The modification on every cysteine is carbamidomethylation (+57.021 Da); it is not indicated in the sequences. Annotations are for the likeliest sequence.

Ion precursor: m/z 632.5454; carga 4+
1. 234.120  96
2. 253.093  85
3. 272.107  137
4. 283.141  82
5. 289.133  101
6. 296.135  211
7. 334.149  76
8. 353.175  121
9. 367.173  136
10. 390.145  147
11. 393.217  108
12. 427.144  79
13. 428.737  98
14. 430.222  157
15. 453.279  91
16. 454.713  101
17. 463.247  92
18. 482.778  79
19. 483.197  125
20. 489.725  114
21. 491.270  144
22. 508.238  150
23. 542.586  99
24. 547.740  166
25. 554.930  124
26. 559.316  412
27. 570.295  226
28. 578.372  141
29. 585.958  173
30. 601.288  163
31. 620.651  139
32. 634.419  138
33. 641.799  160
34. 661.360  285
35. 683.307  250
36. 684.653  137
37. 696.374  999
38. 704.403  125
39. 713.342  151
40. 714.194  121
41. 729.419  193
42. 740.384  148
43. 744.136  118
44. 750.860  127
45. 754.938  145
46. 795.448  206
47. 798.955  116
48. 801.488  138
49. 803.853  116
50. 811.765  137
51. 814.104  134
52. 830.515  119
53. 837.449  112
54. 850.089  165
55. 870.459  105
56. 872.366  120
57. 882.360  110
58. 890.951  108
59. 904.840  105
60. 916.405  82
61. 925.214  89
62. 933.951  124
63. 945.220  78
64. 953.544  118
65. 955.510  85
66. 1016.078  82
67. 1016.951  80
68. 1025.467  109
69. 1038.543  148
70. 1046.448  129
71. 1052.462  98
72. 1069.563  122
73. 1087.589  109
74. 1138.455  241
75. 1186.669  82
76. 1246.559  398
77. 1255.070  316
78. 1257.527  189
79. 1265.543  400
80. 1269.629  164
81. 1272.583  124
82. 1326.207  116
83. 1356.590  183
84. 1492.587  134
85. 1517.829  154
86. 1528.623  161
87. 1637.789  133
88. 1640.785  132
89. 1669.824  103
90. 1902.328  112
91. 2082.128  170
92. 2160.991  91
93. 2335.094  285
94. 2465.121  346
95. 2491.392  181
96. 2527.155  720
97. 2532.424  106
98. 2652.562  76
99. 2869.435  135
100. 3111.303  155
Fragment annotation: y5 559.316, y6 696.374, y7 795.448, y8²⁺ 491.270, y9 1038.543, y10²⁺ 570.295, y13²⁺ 750.860, y14 1637.789, y17³⁺ 683.307, y18 2160.991, b3 296.135, b4 367.173, b11 1257.527, b16²⁺ 916.405, b8-H2O 872.366, b10-H2O 1138.455, b14-H2O 1528.623, precursor 2527.155
Proposed sequence: GHTAISYCHETMTGWVHDVLGR, 99%
Mods: only the fixed ones
Elemental formula: C109H163N33O33S2
Monoisotopic mass: 2526.1532 Da
Error: -0.3 ppm
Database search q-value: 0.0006
Protein: Dipeptidyl peptidase 1 (Ctsc, P97821)
Location: 111-132
Taxon: Mus musculus
Measured neutral mass: 2526.152 Da
Order not fixed by the main ion series: G1-T3, S6-C8, E10-T11, D18-R22

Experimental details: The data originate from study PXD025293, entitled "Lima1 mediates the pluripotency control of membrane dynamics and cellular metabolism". Sample organism: Mus musculus. Sample details: treatment: proximity-dependent biotinylation of Lima1 interactors; extract: anti-biotin antibody enrichment of biotinylated peptides. Digestion protease: trypsin. Source instrument: timsTOF Pro. Fragments with a clear isotope pattern were recalculated as singly charged ions.